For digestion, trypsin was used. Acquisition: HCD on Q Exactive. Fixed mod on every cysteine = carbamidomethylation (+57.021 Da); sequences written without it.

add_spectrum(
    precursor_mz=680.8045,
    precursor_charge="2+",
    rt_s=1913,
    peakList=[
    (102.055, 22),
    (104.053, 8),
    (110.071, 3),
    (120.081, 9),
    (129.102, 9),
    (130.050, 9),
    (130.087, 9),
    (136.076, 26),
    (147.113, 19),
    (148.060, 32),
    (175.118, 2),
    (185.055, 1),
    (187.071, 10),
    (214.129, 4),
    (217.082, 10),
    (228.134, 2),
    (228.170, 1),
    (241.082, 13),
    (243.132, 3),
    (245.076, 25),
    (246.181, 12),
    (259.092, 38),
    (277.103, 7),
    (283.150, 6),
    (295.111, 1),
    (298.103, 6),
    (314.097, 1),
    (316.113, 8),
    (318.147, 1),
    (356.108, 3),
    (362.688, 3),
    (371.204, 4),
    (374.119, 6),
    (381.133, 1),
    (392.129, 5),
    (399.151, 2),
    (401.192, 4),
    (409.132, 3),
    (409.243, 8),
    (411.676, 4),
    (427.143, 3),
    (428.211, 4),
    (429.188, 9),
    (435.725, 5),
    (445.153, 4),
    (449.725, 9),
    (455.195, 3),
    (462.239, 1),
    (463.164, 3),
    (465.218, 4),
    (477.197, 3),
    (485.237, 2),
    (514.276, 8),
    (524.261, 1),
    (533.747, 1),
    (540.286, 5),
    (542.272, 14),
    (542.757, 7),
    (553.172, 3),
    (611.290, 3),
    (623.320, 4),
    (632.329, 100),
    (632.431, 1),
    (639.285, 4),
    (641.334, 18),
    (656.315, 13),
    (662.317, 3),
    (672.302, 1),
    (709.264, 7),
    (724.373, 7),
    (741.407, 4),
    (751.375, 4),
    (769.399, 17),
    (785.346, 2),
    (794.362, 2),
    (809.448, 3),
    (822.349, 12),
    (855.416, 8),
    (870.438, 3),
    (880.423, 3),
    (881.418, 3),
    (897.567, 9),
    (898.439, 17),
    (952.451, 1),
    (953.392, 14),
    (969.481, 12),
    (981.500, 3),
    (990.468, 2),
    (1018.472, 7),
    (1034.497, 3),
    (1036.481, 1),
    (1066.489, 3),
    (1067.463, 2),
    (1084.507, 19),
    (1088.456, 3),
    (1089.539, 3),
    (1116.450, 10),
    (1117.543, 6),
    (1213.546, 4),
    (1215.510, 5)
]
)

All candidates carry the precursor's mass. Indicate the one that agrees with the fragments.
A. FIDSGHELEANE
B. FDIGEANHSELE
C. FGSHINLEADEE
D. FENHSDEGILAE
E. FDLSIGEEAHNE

Candidate C. Matched fragment ions of the b and y series: 2 for A, 2 for B, 15 for C, 4 for D and 2 for E.

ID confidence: 99%
Ions assigned: {"102.055": "E immonium", "110.071": "H immonium", "120.081": "F immonium", "130.050": "y1-H2O", "148.060": "y1", "259.092": "y2-H2O", "277.103": "y2", "298.103": "internal EAD-H2O", "316.113": "internal EAD", "374.119": "y3-H2O", "392.129": "y3", "401.192": "a4", "428.211": "internal NLEA", "429.188": "b4", "445.153": "y4-H2O", "449.725": "b8++", "463.164": "y4", "485.237": "b9++", "514.276": "a5", "524.261": "b5-H2O", "533.747": "b10-H2O++", "542.272": "b5", "542.757": "b10++", "639.285": "b6-NH3", "656.315": "b6", "741.407": "a7", "769.399": "b7", "880.423": "b8-H2O", "881.418": "b8-NH3", "898.439": "b8", "952.451": "b9-NH3", "969.481": "b9", "1066.489": "b10-H2O", "1084.507": "b10", "1213.546": "b11"}